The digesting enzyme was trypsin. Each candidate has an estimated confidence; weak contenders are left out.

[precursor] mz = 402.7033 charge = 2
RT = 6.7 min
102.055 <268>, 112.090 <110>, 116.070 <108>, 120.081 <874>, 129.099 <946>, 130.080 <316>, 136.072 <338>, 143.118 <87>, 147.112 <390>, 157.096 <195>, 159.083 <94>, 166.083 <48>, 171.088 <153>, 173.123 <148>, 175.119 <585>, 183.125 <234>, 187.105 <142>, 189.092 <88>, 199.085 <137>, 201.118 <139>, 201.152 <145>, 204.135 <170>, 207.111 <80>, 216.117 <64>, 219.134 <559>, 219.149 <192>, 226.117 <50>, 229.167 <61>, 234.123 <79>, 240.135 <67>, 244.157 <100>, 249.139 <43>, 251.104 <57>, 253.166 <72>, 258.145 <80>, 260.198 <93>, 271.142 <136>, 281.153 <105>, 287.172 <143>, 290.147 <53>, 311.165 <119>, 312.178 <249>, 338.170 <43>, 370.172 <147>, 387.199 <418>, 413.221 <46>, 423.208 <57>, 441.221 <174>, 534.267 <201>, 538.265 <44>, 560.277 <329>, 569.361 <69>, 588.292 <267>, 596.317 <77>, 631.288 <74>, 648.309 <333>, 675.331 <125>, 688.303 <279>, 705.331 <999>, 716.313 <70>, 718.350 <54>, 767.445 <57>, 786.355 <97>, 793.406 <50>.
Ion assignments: Imm-F 120.08, b2 157.10, y1 175.12, b3 271.14, y2 290.15, y3-NH3 370.17, y3 387.20, y4 534.27, y5-NH3 631.29, y5 648.31, y6-NH3 688.30, y6 705.33
First choice: VGNFPDR
Estimated confidence: 99%
Intensity explained: 35%; Cleavages seen: 6 of 6; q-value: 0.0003